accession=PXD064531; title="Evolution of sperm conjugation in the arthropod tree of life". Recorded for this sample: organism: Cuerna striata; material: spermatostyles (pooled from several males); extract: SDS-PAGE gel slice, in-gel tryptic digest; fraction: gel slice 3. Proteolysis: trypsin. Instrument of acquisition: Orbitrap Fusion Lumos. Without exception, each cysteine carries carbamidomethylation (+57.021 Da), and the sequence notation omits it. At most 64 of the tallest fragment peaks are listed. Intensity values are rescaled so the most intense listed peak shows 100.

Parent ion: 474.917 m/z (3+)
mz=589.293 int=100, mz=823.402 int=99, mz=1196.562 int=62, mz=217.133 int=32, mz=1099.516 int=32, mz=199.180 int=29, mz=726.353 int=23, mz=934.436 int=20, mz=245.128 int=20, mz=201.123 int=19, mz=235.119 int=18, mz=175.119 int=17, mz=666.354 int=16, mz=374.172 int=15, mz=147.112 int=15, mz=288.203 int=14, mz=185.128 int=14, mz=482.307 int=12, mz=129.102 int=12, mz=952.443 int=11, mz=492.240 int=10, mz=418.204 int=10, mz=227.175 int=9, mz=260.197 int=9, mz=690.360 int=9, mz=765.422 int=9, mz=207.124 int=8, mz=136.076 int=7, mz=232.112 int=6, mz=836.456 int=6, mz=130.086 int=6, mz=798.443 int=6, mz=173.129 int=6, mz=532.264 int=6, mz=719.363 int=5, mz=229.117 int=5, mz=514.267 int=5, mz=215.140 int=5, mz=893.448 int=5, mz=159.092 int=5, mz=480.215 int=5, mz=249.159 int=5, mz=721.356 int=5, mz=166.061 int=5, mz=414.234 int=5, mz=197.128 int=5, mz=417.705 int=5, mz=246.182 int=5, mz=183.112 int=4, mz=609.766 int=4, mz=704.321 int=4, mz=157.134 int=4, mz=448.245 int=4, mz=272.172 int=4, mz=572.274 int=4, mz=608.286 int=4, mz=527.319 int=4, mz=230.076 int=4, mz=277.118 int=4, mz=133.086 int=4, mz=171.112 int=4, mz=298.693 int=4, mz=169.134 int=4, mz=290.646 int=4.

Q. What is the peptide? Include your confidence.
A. ILPFEPHPSTER (secure)

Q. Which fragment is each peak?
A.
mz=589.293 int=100 y5, mz=823.402 int=99 y7, mz=1196.562 int=62 y10, mz=217.133 int=32 int. PF-CO, mz=1099.516 int=32 y9, mz=199.180 int=29 a2, mz=726.353 int=23 y6, mz=934.436 int=20 y8-H2O, mz=245.128 int=20 int. PF, mz=201.123 int=19 ?, mz=235.119 int=18 int. PH, mz=175.119 int=17 y1, mz=666.354 int=16 ?, mz=374.172 int=15 int. PFE, mz=147.112 int=15 ?, mz=288.203 int=14 ?, mz=185.128 int=14 ?, mz=482.307 int=12 ?, mz=129.102 int=12 ?, mz=952.443 int=11 y8, mz=492.240 int=10 y4, mz=418.204 int=10 ?, mz=227.175 int=9 b2, mz=260.197 int=9 ?, mz=690.360 int=9 ?, mz=765.422 int=9 ?, mz=207.124 int=8 int. PH-CO, mz=136.076 int=7 ?, mz=232.112 int=6 ?, mz=836.456 int=6 ?, mz=130.086 int=6 ?, mz=798.443 int=6 ?, mz=173.129 int=6 ?, mz=532.264 int=6 ?, mz=719.363 int=5 ?, mz=229.117 int=5 ?, mz=514.267 int=5 ?, mz=215.140 int=5 ?, mz=893.448 int=5 ?, mz=159.092 int=5 ?, mz=480.215 int=5 ?, mz=249.159 int=5 ?, mz=721.356 int=5 ?, mz=166.061 int=5 ?, mz=414.234 int=5 ?, mz=197.128 int=5 ?, mz=417.705 int=5 ?, mz=246.182 int=5 ?, mz=183.112 int=4 ?, mz=609.766 int=4 ?, mz=704.321 int=4 ?, mz=157.134 int=4 ?, mz=448.245 int=4 ?, mz=272.172 int=4 ?, mz=572.274 int=4 ?, mz=608.286 int=4 int. PFEPH, mz=527.319 int=4 ?, mz=230.076 int=4 ?, mz=277.118 int=4 int. FE, mz=133.086 int=4 ?, mz=171.112 int=4 ?, mz=298.693 int=4 ?, mz=169.134 int=4 ?, mz=290.646 int=4 ?.

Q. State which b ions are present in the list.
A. b2.

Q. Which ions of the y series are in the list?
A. y1, y4, y5, y6, y7, y8, y9 and y10.

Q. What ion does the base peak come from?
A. m/z 589.293: y5, the last 5 residues (PSTER), charge 1+.

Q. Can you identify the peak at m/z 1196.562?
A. What appears at m/z 1196.562 is y10, namely the last 10 residues (PFEPHPSTER), charge 1+.